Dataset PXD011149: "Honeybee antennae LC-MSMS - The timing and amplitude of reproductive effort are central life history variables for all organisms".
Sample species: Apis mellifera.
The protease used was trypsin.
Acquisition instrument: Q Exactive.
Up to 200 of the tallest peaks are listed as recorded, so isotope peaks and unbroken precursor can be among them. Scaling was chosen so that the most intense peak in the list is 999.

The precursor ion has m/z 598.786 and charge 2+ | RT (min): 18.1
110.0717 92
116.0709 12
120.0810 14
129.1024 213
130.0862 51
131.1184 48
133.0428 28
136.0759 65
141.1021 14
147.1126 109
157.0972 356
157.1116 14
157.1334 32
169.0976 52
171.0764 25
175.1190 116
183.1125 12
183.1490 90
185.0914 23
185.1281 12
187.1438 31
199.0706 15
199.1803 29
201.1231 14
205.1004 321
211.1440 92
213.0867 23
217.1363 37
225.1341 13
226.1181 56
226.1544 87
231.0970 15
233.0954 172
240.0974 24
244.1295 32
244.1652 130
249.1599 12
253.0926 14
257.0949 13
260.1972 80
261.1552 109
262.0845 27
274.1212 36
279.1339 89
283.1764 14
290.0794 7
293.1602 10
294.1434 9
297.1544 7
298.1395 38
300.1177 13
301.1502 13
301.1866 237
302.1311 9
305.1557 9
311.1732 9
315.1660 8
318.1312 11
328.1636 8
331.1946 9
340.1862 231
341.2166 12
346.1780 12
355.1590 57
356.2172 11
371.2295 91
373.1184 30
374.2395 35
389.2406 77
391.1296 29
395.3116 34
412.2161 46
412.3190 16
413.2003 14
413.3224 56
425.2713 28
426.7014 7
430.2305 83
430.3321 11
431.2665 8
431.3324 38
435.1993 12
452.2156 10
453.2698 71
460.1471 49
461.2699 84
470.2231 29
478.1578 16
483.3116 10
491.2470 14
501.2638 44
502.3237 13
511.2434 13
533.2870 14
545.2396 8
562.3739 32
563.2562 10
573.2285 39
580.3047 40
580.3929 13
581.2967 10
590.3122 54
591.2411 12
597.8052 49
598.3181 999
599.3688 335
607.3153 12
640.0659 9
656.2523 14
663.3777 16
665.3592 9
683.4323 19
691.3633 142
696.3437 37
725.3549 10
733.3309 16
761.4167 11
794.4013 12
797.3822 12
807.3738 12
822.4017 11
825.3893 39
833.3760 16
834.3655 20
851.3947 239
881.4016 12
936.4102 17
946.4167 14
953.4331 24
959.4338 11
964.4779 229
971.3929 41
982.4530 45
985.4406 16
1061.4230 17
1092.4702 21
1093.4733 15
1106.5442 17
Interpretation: TMLC[Carbamidomethyl]TESINK [99%]
Mods: carbamidomethylation on C4
Molecular formula: C48H85N13O18S2
Calculated monoisotopic mass: 1195.5577 Da
Bond coverage: 8 of 9
Source protein: Elongation factor Ts, mitochondrial (408352, A0A7M7GU89)
Species: Apis mellifera
Peak identities: {"129.10": "y1-H2O", "130.09": "y1-NH3", "133.04": "imm C(cam)", "147.11": "y1", "205.10": "a2", "233.10": "b2", "244.13": "y2-NH3", "261.16": "y2", "297.15": "internal SIN-H2O", "300.12": "internal TES-H2O", "315.17": "internal SIN", "318.13": "internal TES", "328.16": "b3-H2O", "346.18": "b3", "373.12": "internal C[Carbamidomethyl]TE-H2O", "374.24": "y3", "391.13": "internal C[Carbamidomethyl]TE", "461.27": "y4", "478.16": "internal C[Carbamidomethyl]TES", "590.31": "y5", "691.36": "y6", "833.38": "y7-H2O", "834.37": "y7-NH3", "851.39": "y7", "936.41": "b8", "964.48": "y8"}